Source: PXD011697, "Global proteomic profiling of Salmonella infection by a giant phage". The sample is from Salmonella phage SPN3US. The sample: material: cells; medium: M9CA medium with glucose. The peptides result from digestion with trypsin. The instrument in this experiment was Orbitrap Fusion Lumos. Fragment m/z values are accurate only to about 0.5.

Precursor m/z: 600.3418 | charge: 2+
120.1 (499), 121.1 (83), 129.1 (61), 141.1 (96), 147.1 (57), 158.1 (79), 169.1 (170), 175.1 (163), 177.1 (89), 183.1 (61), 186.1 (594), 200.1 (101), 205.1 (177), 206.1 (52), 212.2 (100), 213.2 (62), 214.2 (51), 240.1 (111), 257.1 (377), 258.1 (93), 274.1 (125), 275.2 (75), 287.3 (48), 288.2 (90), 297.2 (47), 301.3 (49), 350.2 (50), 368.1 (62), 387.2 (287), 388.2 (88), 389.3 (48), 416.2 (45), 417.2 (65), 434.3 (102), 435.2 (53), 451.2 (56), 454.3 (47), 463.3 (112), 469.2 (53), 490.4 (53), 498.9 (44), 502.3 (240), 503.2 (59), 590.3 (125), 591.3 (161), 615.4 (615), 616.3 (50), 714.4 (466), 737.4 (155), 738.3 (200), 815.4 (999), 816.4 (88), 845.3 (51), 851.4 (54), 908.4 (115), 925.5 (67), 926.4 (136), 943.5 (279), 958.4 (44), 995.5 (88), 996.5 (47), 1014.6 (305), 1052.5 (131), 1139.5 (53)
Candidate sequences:
- ANAQTVLDVLR, probability 0.50
- ANAQTVIDVLR, probability 0.50
Leucine and isoleucine cannot be told apart here.
Peak annotations (first sequence):
* 169.1 = b2-NH3
* 175.1 = y1
* 186.1 = b2
* 240.1 = b3-NH3
* 257.1 = b3
* 288.2 = y2
* 368.1 = b4-NH3
* 387.2 = y3
* 388.2 = y3 M+1
* 463.3 = y8-H2O^2
* 469.2 = b5-NH3
* 502.3 = y4
* 503.2 = y4 M+1
* 591.3 = precursor-H2O^2
* 615.4 = y5
* 616.3 = y5 M+1
* 714.4 = y6
* 815.4 = y7
* 816.4 = y7 M+1
* 925.5 = y8-H2O
* 926.4 = y8-NH3
* 943.5 = y8
* 1014.6 = y9